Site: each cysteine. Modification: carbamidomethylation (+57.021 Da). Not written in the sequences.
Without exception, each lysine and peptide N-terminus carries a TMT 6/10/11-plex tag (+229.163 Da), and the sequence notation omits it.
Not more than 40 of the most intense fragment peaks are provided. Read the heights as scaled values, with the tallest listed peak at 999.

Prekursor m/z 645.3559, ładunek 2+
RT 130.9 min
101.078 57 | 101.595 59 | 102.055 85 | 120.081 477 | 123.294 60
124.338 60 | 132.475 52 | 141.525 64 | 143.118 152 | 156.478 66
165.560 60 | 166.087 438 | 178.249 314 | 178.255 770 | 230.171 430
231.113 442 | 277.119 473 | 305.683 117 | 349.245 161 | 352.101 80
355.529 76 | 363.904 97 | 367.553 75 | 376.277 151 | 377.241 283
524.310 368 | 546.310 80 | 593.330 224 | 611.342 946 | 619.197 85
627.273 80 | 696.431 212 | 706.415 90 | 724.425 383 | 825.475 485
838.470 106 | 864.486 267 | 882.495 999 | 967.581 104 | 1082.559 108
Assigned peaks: 166.087 -> y1, 377.241 -> b1, 524.310 -> b2, 611.342 -> b3, 724.425 -> b4, 825.475 -> b5, 882.495 -> b6, 277.119 -> y2-H2O, 593.330 -> b3-H2O, 706.415 -> b4-H2O, 864.486 -> b6-H2O, 349.245 -> a1, 696.431 -> a4, 102.055 -> imm(E), 120.081 -> imm(F), 230.171 -> cleaved tag
Peptide: FFSLTGIEF (almost certain, 99%)
Molecular formula: C61[13C]4H93N10[15N]O16
Calculated mass: 1288.6906 Da
Precursor mass error: +5.1 ppm
Bond coverage: 7 of 8
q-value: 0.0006
Protein match: Sulfite reductase, dissimilatory-type beta subunit (Dhaf_0253, B8G0Q2)
Taxon: Desulfitobacterium hafniense
Neutral mass: 1288.697 Da
Termini: one end was not made by the enzyme
Order taken from the database: I7-E8

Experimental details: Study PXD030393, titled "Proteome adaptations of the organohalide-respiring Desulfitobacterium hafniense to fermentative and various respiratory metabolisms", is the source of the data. organism=Desulfitobacterium hafniense DCB-2. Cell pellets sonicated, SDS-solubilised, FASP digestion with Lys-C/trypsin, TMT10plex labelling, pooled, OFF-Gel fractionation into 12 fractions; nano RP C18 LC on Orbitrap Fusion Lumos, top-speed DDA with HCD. The sample: strain: DCB-2; material: cells; extract: OFF-Gel peptide fraction; fraction: 01. The proteins were cleaved with trypsin. The measurements used Orbitrap Fusion Lumos as the mass spectrometer and HCD for fragmentation.